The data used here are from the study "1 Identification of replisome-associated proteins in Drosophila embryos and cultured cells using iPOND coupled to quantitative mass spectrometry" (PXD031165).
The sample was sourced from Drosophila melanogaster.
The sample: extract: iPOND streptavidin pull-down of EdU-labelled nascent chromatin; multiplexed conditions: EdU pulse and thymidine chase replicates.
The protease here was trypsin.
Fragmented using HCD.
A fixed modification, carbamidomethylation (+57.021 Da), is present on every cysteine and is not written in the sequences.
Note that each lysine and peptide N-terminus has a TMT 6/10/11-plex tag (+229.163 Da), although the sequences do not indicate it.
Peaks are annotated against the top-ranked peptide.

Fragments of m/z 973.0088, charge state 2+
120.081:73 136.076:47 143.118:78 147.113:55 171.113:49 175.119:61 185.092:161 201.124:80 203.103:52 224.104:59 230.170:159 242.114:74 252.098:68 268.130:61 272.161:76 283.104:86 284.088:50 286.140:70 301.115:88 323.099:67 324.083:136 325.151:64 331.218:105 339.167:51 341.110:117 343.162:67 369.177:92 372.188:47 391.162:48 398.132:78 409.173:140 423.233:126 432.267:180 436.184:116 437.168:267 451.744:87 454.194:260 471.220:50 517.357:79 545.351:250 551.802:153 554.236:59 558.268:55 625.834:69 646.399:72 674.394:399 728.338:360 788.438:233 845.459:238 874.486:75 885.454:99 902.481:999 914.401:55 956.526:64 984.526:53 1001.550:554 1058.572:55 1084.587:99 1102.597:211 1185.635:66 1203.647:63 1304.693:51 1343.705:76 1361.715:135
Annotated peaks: 143.118 (int. GI-28), 171.113 (int. GI), 185.092 (int. TT-18), 201.124 (int. VT), 203.103 (int. TT), 230.170 (intact tag), 272.161 (int. TGI), 283.104 (int. ENG-18), 301.115 (int. ENG), 331.218 (b1), 339.167 (int. LD[-18.0106]Q), 341.110 (y3-17), 432.267 (b2), 454.194 (y4-17), 471.220 (y4), 517.357 (a3), 545.351 (b3), 646.399 (a4), 674.394 (b4), 788.438 (b5), 845.459 (b6), 874.486 (a7), 885.454 (b7-17), 902.481 (b7), 984.526 (b8-17), 1001.550 (b8), 1084.587 (b9-18), 1102.597 (b9), 1185.635 (b10-18), 1203.647 (b10), 1304.693 (b11), 1343.705 (b12-18), 1361.715 (b12)
Candidate: TTLENGGVTTTGILD[-18.0106]QN - 0.85
Mods: dehydration on D15
Molecular formula: C79[13C]4H138N21[15N]O31
Calculated monoisotopic mass: 1944.0003 Da
Error: +1.4 ppm
Explained intensity: 65%
Bond coverage: 13 of 16
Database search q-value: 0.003
Observed mass: 1944.003 Da
Residues whose order the peaks leave open: L14-N17